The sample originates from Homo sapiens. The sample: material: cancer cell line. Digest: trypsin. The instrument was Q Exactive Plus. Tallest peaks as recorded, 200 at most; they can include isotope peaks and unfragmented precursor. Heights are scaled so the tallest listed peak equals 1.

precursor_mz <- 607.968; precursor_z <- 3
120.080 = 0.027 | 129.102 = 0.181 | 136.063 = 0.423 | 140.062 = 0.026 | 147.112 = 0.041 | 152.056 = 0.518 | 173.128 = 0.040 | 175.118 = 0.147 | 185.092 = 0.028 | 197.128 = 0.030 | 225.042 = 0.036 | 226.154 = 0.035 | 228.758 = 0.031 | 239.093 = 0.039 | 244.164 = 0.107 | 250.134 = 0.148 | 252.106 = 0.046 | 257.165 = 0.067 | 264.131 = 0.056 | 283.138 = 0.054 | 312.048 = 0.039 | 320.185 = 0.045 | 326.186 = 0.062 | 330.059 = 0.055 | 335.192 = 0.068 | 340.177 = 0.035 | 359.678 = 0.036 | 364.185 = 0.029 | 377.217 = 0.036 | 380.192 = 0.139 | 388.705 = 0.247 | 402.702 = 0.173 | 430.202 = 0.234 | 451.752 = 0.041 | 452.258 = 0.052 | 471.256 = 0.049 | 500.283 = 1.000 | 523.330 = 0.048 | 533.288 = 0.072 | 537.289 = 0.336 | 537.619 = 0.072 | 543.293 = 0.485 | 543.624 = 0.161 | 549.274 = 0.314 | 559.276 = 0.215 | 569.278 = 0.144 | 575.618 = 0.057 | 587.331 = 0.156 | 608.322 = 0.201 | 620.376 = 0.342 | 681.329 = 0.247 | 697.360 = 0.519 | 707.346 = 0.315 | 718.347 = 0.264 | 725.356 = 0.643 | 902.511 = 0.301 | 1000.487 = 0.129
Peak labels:
147.112  y1 +K
244.164  y2 +P
718.347  y6
359.678  y6^2
1000.487  y9 +PGQ
549.274  y10^2 +P
430.202  b4
264.131  b5^2 +P
725.356  b7 +PT
129.102  y1-18
226.154  y2-18
523.330  y5-98
620.376  y6-98
902.511  y9-98
451.752  y9-98^2
500.283  y10-98^2
707.346  b7-18
402.702  b8-18^2
697.360  b14-18^2
185.092  int(SP)
283.138  int(PGQ)
380.192  int(PPGQ)
Sequence: RGESPPTPPGQPPIS(ph)PK - high, 99%
Formula: C77H125N22O27P
Theoretical neutral mass: 1820.8822 Da
Bond coverage: 7 of 16
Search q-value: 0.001
Source protein: Phosphatidylinositol 3,4,5-trisphosphate 5-phosphatase 1 (INPP5D, Q92835)
Organism: Homo sapiens
Cleavage: one end was not made by the enzyme
Residues whose order the peaks leave open: R1-S4, P6-T7, P9-Q11, P12-S15